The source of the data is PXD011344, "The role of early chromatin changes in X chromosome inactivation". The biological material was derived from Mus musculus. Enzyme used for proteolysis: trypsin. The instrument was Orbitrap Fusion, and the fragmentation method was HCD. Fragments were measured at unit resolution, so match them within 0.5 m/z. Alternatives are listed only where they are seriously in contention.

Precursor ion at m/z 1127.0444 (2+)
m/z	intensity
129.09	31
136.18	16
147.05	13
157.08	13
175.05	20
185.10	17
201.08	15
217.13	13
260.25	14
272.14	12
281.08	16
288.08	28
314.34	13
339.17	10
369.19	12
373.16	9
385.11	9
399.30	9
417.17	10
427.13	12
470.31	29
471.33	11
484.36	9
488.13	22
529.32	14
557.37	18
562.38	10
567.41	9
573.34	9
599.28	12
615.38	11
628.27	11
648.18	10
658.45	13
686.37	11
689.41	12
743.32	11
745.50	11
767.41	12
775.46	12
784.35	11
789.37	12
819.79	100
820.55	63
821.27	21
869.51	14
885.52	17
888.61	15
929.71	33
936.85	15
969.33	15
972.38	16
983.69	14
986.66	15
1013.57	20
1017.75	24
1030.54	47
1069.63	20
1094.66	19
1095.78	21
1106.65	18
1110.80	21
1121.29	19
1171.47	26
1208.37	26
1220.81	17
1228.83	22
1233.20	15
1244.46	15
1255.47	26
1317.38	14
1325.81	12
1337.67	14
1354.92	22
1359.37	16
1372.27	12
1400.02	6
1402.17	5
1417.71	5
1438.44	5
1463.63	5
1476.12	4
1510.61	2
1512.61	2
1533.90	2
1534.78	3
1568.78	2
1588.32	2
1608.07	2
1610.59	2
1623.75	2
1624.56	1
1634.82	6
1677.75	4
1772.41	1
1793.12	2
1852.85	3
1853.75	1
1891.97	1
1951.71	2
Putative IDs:
1. TDAISMTSDDSVTGSEVSPLIK | firm
Molecular formula: C93H157N23O39S
Calculated monoisotopic mass: 2252.0730 Da
Precursor mass error: +0.6 ppm
Peaks accounted for:
147.05 y1
260.25 y2
470.31 y4
557.37 y5
929.71 y9
1030.54 y10
1533.90 y15
1634.82 y16
1852.85 y18
983.69 y19 2+
217.13 b2
288.08 b3
488.13 b5
129.09 y1-H2O
1013.57 y10-NH3
789.37 b8-H2O
373.16 y3 or a4
767.41 y7-H2O or y15 2+
471.33 y4 M+1
1853.75 y18 M+1